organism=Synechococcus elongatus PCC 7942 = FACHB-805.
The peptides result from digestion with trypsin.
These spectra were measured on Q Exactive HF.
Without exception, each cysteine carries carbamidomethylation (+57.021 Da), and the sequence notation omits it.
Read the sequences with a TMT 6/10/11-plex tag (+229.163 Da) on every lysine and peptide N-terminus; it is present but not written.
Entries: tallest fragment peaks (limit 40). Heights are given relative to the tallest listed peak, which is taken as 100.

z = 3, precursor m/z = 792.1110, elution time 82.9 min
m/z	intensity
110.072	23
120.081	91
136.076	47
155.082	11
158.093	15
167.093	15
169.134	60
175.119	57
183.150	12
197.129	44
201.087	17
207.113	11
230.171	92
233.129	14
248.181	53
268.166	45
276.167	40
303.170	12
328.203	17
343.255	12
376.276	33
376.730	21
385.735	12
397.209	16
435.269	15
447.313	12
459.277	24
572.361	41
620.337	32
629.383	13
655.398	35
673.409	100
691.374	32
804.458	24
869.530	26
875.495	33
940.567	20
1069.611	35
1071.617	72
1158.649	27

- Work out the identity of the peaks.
  * 175.119 = y1
* 620.337 = y6
* 691.374 = y7
* 804.458 = y8
* 875.495 = y9
* 1071.617 = y11
* 1158.649 = y12
* 459.277 = b3
* 572.361 = b4
* 673.409 = b5
* 869.530 = b7
* 940.567 = b8
* 1069.611 = b9
* 158.093 = y1-NH3
* 655.398 = b5-H2O
* 169.134 = int. PV-CO
* 197.129 = int. PV
* 201.087 = int. AE
* 268.166 = int. PVA
* 397.209 = int. PVAE
* 120.081 = imm. F
* 230.171 = cleaved tag

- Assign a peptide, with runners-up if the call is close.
  #1 TGALTPVAEFSPVALAGTTVSR (almost certain, 99%)

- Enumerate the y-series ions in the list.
  y1, y6, y7, y8, y9, y11 and y12.